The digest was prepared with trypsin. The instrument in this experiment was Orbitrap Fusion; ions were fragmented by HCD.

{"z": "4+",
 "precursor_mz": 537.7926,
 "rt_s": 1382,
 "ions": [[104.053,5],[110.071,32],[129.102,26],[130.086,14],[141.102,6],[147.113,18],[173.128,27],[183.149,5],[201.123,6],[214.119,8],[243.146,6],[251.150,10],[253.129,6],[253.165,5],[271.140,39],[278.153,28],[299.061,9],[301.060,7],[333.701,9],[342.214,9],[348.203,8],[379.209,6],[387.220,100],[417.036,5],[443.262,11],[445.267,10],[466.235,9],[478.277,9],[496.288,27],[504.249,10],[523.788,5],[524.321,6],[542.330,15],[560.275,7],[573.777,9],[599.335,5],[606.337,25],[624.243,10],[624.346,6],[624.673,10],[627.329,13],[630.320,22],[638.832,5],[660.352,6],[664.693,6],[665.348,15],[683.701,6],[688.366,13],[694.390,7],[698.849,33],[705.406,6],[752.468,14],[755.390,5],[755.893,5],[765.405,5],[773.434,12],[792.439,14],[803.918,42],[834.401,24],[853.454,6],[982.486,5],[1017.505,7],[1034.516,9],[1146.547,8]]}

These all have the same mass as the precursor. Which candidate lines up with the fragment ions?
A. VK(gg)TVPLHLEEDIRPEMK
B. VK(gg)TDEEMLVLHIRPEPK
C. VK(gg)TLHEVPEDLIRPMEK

VK(gg)TVPLHLEEDIRPEMK (A). How many b and y ions match? 23 for A, 5 for B and 10 for C.

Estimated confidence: high
Fragment matches: y1 = 147.113 | y2 = 278.153 | y4 = 504.249 | y5 = 660.352 | y6 = 773.434 | y6++ = 387.220 | y8 = 1017.505 | y9 = 1146.547 | y9++ = 573.777 | y10++ = 630.320 | y11++ = 698.849 | y11+++ = 466.235 | y12++ = 755.390 | y13++ = 803.918 | y14++ = 853.454 | y16+++ = 683.701 | b2 = 342.214 | b3 = 443.262 | b4 = 542.330 | b6 = 752.468 | b7++ = 445.267 | b11++ = 688.366 | b15+++ = 624.346 | y1-H2O = 129.102 | y1-NH3 = 130.086 | b4-H2O = 524.321 | int(TV-CO) = 173.128 | int(TV) = 201.123 | int(LH) = 251.150 | int(PLH) = 348.203 | int(IRPE) = 496.288 | imm(M) = 104.053 | imm(H) = 110.071 | y12++ iso1 = 755.893